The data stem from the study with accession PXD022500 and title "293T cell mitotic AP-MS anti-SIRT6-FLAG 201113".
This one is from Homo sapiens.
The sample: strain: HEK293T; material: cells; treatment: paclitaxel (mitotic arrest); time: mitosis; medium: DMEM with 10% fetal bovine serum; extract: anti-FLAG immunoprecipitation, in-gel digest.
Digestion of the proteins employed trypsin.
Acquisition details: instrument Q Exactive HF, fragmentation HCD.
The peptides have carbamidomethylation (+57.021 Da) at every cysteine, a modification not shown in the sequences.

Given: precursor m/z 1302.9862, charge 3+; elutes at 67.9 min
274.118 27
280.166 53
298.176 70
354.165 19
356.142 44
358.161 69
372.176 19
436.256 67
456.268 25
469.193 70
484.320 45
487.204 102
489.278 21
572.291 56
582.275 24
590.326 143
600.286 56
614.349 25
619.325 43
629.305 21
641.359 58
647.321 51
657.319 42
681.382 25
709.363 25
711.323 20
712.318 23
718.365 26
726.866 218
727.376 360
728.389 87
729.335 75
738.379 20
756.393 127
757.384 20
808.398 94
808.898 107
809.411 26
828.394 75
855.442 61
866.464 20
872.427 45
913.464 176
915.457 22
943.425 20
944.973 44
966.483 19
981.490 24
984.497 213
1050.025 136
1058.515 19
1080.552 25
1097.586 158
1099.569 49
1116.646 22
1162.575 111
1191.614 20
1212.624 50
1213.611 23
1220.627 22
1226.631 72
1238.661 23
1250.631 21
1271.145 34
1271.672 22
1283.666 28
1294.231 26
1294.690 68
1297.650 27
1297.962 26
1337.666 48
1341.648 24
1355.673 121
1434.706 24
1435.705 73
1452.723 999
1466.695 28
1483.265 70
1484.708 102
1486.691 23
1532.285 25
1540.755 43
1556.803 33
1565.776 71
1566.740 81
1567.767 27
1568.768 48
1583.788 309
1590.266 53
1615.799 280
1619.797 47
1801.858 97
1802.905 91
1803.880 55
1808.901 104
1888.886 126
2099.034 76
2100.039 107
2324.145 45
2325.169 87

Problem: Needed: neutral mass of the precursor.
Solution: 3905.937 Da; that is (m/z − 1.00728) times 3.

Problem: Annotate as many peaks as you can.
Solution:
274.118 internal SW
280.166 internal PLS-18
298.176 internal PLS
354.165 b_3-18
356.142 internal PEE
358.161 internal LED
372.176 b_3
436.256 internal PQPL
469.193 b_4-18
487.204 b_4
489.278 y_4
572.291 a_5
582.275 b_5-18
590.326 y_5
600.286 b_5
647.321 internal PLSWY
709.363 y_6-18
711.323 b_6-18
726.866 y_12^2+
727.376 y_6
729.335 b_6
808.398 y_13^2+
808.898 y_13^2+ iso1
828.394 b_7
913.464 y_7
943.425 b_8
944.973 b_17-17^2+
966.483 y_8-18
984.497 y_8
1050.025 y_17^2+
1080.552 y_9-17
1097.586 y_9
1162.575 y_19^2+
1226.631 y_10
1337.666 b_12-18
1355.673 b_12
1434.706 y_12-18
1435.705 y_12-17
1452.723 y_12
1466.695 b_13-18
1484.708 b_13
1565.776 b_14-18
1566.740 b_14-17
1583.788 b_14
1615.799 y_13
1801.858 y_14
1808.901 b_16
1888.886 y_15
2099.034 y_17
2100.039 y_17 iso1
2324.145 y_19

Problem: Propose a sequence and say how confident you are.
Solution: ELEDLEVDGQKVEVPQPLSWYPEELAWHTNLSR, 0.99

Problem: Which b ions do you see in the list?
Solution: b3, b4, b5, b6, b7, b8, b12, b13, b14 and b16.

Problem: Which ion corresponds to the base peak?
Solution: For m/z 1452.723, the assignment is y_12: the last 12 residues (PEELAWHTNLSR), charge 1+.